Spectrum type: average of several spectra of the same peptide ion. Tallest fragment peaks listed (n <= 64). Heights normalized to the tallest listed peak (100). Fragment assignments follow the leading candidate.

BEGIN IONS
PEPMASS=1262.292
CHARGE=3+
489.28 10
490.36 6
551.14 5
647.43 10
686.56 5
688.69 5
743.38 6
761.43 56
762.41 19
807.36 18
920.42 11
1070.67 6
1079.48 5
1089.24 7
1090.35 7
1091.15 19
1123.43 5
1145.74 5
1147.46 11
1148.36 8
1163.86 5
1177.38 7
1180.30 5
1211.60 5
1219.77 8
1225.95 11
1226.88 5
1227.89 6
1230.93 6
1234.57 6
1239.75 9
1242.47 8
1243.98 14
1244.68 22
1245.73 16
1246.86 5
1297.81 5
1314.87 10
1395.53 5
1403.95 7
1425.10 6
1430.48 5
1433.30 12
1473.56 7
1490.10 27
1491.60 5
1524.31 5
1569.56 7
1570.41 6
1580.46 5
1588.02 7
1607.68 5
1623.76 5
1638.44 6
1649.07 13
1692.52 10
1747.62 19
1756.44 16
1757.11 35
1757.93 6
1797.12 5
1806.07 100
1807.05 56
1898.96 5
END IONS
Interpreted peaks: 489.28: y4, 647.43: y6, 807.36: y7, 920.42: y8, 1491.60: y15, 1091.15: b17++, 1147.46: b18++, 1211.60: b20++, 1433.30: b25++, 1490.10: b26++, 1649.07: b29++, 1692.52: b30++, 1756.44: b31++, 1806.07: b32++, 1747.62: b31-H2O++
Putative peptide: [iTRAQ8plex]-FVPSQEGNIC[Carbamidomethyl]SVC[Carbamidomethyl]DLAVIGADASGLLC[Carbamidomethyl]SASQVR, 0.90
Matched intensity: 38%; Backbone bonds with an ion: 10 of 32; Protein: Coatomer subunit alpha-2 (At2g21390, Q9SJT9); Taxon: Arabidopsis thaliana

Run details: Organism(s): Arabidopsis thaliana. Ions fragmented via CID. Fragment tolerance: 0.5 m/z.